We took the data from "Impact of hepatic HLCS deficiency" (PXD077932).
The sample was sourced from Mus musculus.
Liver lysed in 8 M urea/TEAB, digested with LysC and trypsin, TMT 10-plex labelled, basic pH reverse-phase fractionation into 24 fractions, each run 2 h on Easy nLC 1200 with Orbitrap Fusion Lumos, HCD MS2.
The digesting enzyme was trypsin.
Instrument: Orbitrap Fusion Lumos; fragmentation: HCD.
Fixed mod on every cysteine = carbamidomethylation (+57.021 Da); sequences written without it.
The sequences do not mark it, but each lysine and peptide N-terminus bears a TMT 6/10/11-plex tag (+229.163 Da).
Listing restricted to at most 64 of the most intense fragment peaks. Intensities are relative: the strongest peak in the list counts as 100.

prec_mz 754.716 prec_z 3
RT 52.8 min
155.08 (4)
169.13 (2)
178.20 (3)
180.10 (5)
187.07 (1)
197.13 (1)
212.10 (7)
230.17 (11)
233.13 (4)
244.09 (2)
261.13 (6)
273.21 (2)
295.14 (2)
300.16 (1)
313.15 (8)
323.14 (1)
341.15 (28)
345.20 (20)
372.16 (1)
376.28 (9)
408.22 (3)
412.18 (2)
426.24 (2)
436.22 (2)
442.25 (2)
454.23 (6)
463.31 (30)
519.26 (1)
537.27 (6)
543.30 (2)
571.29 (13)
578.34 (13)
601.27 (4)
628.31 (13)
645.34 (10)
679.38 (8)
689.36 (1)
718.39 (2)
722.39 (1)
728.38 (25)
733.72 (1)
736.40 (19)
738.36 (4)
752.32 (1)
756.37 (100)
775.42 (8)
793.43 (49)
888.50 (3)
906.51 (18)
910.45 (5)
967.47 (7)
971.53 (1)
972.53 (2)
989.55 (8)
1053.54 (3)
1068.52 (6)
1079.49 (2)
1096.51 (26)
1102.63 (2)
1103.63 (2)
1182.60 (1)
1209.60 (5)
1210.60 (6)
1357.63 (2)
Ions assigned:
b5: 756.37
y6: 793.43
y2: 463.31
internal-PGGE: 341.15
b9: 1096.51
a5: 728.38
b1: 345.20
y5: 736.40
y7: 906.51
b3: 571.29
b4: 628.31
y3: 578.34
tag ion: 230.17
y1: 376.28
y6-H2O: 775.42
y4: 679.38
y8-CH4SO: 989.55
internal-PGG: 212.10
b8: 967.47
b10 isotope: 1210.60
internal-PGGEL: 454.23
internal-LM[Oxidation]: 261.13
a9: 1068.52
b10: 1209.60
b7: 910.45
internal-PG: 155.08
internal-LM[Oxidation]-CO: 233.13
b5-H2O: 738.36
internal-PGGELM[Oxidation]: 601.27
y7-H2O: 888.50
y8: 1053.54
y5-H2O: 718.39
b9-NH3: 1079.49
a3: 543.30
b2: 442.25
internal-GGE: 244.09
y9-CH4SO isotope: 1103.63
y9-CH4SO: 1102.63
internal-PEGQ: 412.18
internal-GEL: 300.16
internal-EG: 187.07
Best candidate: DPEGQPGGELM[Oxidation]LGGTDSK
Confidence: high, 99%
Mods: oxidation on M11
Chemical formula: C89[13C]8H158N22[15N]2O35S
Monoisotopic mass: 2261.1251 Da
Cleavages seen: 16 of 17
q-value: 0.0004